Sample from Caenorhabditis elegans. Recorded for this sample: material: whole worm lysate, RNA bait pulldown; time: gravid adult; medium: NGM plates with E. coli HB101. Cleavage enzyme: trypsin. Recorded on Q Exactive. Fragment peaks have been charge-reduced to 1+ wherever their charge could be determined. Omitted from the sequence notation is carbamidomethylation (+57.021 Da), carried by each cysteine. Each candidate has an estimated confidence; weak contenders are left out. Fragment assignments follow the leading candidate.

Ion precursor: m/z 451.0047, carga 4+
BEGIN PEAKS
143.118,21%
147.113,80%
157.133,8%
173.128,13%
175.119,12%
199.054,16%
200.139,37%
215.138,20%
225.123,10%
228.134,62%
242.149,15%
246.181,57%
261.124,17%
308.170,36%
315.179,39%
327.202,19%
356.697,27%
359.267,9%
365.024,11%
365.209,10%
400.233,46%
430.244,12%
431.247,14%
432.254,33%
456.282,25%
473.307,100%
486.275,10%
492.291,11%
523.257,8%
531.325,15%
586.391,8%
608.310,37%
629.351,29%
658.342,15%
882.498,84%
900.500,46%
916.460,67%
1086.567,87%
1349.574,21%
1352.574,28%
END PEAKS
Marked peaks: 147.113 = y(1) +K, 246.181 = y(2) +V, 359.267 = y(3) +L, 473.307 = y(4) +N, 586.391 = y(5) +I, 308.170 = b(3) +AVH, 492.291 = b(5) +IA, 629.351 = b(6) +H, 315.179 = b(6)++, 400.233 = b(8)++ +VA, 900.500 = b(9) +T, 486.275 = b(10)++ +A, 1086.567 = b(11) +D, 608.310 = b(12)++ +E, 456.282 = y(4)-NH3, 882.498 = b(9)-H2O, 143.118 = a(2), 200.139 = internal IN-CO, 228.134 = internal IN, 327.202 = internal NLV
Suggested sequence: AVHIAHVATADEINLVK (0.99)
Molecular formula: C80H133N23O24 | Monoisotopic mass: 1799.9894 Da | Precursor mass error: +0.2 ppm | Share of listed intensity explained: 69% | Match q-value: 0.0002 | Source protein: Multifunctional protein pyr-1 (pyr-1, Q18990) | Residues: 1621-1637 | Residues the ladder does not order: A1-H3, I4-A5, V7-A8